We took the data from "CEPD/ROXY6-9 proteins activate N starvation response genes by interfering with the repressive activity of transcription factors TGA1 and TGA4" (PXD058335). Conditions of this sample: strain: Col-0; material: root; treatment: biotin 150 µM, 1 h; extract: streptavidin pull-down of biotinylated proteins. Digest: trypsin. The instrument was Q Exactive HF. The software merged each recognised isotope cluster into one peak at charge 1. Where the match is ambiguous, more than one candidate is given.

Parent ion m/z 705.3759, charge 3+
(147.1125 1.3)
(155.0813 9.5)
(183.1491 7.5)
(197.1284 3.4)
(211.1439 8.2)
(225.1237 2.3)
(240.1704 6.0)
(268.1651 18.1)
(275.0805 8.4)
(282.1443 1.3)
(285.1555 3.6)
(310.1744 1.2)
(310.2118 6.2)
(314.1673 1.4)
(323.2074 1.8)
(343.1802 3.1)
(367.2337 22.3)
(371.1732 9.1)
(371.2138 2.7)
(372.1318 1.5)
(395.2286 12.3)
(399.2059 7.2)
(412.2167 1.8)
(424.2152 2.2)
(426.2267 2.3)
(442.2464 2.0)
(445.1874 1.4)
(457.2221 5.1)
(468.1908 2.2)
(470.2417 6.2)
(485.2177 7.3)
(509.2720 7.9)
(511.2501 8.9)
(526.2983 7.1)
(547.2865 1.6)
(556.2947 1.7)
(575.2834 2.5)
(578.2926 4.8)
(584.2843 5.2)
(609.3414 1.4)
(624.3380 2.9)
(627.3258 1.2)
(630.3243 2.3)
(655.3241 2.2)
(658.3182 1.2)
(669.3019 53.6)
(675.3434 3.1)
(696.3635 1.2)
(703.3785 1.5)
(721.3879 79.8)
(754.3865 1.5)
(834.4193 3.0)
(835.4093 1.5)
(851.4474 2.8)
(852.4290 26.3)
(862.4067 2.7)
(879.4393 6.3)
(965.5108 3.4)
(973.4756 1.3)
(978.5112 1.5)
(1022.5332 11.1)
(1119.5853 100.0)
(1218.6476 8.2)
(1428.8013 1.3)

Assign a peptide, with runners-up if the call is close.
QIGINC[Carbamidomethyl]PIVPGIMPISNYK
Conf.: 0.99
Not ruled out: nothing close

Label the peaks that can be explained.
y1 (147.1125), y2 (310.1744), y3 (424.2152), y4 (511.2501), y5 (624.3380), y6 (721.3879), y7 (852.4290), y8 (965.5108), y9 (1022.5332), y10 (1119.5853), y11 (1218.6476), y13 (1428.8013), b5 (526.2983), y6-18 (703.3785), y7-18 (834.4193), b2-17 (225.1237), b3-17 (282.1443), b4-17 (395.2286), b5-17 (509.2720), b6-17 (669.3019), b8-17 (879.4393), b9-17 (978.5112), internal PG (155.0813), internal PI-28 (183.1491), internal VP (197.1284), internal PI (211.1439), internal PGI (268.1651), internal NC[Carbamidomethyl] (275.0805), internal GIN (285.1555), internal PIV (310.2118), internal IVPG (367.2337), internal C[Carbamidomethyl]PI (371.1732), internal NC[Carbamidomethyl]P (372.1318), internal PGIM (399.2059), internal PISN (412.2167), internal GINC[Carbamidomethyl] (445.1874), internal C[Carbamidomethyl]PIV (470.2417), internal INC[Carbamidomethyl]P (485.2177), internal PISNY (575.2834), internal PGIMPI (609.3414)

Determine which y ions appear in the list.
y1, y2, y3, y4, y5, y6, y7, y8, y9, y10, y11 and y13.

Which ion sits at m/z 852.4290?
Peak at m/z 852.4290, assigned y7: the last 7 residues (MPISNYK), charge 1+.

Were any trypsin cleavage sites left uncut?
Zero missed sites.

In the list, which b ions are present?
b5.